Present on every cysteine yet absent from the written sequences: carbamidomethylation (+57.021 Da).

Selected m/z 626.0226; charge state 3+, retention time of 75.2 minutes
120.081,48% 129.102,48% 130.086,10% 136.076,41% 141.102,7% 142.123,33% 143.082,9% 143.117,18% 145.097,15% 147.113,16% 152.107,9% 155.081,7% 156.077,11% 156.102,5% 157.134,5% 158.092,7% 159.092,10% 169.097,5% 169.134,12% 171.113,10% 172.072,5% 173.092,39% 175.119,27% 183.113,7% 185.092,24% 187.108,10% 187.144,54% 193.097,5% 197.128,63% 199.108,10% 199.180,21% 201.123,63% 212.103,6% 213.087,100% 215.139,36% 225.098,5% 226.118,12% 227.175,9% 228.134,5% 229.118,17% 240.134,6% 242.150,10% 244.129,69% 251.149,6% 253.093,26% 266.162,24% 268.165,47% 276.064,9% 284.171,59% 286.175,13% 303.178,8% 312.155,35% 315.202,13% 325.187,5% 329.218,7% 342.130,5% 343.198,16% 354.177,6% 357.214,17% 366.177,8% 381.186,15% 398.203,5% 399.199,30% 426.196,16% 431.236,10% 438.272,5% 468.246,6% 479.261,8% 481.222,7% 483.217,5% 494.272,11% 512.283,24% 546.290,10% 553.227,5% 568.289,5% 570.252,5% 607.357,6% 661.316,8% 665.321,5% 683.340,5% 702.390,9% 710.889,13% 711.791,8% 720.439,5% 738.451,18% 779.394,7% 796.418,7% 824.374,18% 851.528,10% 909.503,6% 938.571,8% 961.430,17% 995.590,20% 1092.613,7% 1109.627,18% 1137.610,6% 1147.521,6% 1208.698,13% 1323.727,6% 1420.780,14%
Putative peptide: ITAAVPDVNGSLLLIDHK
Reliability: 0.99
Other candidates: nothing close
Calculated monoisotopic mass: 1875.0466 Da
Error: -0.3 ppm
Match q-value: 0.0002
Protein: VWFA domain-containing protein (TDE_2296, Q73KC2)
Position in protein: 374-391
Measured neutral mass: 1875.046 Da
Residues the ladder does not order: I1-T2
Identified fragments: [(129.102, "y1-H2O"), (130.086, "y1-NH3"), (147.113, "y1"), (187.144, "a2"), (197.128, "b2-H2O"), (215.139, "b2"), (226.118, "internal TAA-H2O"), (242.150, "internal AAV"), (244.129, "internal TAA"), (266.162, "y2-H2O"), (268.165, "b3-H2O"), (284.171, "y2"), (286.175, "b3"), (312.155, "internal VPD"), (329.218, "a4"), (343.198, "internal TAAV"), (357.214, "b4"), (366.177, "internal IDH"), (381.186, "y3-H2O"), (399.199, "y3"), (426.196, "internal PDVN"), (438.272, "b5-H2O"), (479.261, "internal LIDH"), (483.217, "internal PDVNG"), (494.272, "y4-H2O"), (512.283, "y4"), (570.252, "internal PDVNGS"), (607.357, "y5-H2O"), (710.889, "y13++"), (720.439, "y6-H2O"), (738.451, "y6"), (851.528, "y7"), (938.571, "y8"), (995.590, "y9"), (1092.613, "y10-NH3"), (1109.627, "y10"), (1208.698, "y11"), (1323.727, "y12"), (1420.780, "y13")]

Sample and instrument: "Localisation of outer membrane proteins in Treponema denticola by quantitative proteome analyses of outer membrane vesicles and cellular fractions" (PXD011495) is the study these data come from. The biological material was derived from Treponema denticola ATCC 35405. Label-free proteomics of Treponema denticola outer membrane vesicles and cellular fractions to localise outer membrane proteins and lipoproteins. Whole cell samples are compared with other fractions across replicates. Recorded for this sample: strain: ATCC 35405. Enzymatic digestion was performed using trypsin. Instrument of acquisition: Q Exactive.